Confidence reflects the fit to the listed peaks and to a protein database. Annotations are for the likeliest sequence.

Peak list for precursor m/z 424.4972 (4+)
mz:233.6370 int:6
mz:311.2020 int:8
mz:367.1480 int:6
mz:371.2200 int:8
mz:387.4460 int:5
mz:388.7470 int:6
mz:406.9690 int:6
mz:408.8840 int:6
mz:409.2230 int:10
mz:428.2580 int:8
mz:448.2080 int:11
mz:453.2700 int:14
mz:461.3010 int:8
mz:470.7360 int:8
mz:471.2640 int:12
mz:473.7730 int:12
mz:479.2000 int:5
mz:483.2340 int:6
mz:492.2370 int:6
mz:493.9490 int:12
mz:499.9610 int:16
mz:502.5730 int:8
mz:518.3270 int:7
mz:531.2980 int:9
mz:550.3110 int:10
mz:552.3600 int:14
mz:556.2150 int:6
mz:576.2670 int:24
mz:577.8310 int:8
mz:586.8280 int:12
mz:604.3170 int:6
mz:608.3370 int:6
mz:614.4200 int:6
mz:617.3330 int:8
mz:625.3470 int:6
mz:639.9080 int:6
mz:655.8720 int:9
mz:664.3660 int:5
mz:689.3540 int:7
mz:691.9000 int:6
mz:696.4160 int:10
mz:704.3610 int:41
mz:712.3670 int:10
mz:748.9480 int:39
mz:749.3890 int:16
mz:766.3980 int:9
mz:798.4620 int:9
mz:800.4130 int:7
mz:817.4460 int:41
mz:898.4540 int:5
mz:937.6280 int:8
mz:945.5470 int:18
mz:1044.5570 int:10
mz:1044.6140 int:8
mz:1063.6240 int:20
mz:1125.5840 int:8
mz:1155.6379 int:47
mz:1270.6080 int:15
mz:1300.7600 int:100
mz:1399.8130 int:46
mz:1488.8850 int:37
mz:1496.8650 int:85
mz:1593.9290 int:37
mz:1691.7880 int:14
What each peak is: {"448.2080": "y4", "576.2670": "y5 +Q", "704.3610": "y6 +K", "817.4460": "y7 +L", "409.2230": "y7²⁺", "945.5470": "y8 +K", "1044.6140": "y9 +V", "586.8280": "y10²⁺ +Q", "1300.7600": "y11 +K", "1399.8130": "y12 +V", "1496.8650": "y13 +P", "748.9480": "y13²⁺", "1593.9290": "y14 +P", "800.4130": "y7-NH3", "1155.6379": "y10-NH3", "577.8310": "y10-H2O²⁺", "691.9000": "y12-NH3²⁺", "453.2700": "internal PVKQ"}
Candidates: {"TPPVKQVKLKQRADS": "almost certain"}
Calculated monoisotopic mass: 1693.9839 Da | Error: -14.3 ppm | Protein's organism: Rattus norvegicus | Observed mass: 1693.960 Da

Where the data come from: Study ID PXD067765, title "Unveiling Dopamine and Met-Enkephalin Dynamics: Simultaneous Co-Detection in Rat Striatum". Sampled organism(s): Rattus norvegicus. Recorded for this sample: material: striatal slice releasate; extract: C18 microbead capture. The spectra come from peptides that were not subjected to protease digestion. Note that the instrument was timsTOF Pro 2.